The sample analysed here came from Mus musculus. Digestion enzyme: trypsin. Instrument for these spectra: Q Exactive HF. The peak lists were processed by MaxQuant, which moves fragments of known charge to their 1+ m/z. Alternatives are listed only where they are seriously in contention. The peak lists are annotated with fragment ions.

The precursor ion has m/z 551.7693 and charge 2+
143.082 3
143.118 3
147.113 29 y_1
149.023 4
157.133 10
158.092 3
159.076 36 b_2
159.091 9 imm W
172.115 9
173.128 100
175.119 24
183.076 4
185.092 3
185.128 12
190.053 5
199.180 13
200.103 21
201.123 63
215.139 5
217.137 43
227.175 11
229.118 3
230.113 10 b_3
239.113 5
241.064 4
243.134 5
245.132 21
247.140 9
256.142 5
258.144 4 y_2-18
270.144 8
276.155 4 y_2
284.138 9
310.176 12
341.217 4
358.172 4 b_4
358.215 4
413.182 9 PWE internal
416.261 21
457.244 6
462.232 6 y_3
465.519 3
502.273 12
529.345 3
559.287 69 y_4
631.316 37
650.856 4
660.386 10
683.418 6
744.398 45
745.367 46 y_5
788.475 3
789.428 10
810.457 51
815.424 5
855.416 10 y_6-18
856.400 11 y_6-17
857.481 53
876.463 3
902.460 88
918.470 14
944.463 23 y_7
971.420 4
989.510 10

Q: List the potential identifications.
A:
#1 SAAQWPWEK - 99%

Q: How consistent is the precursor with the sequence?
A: The error is -0.3 ppm relative to the theoretical m/z of 551.7694.

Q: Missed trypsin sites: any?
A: None were missed.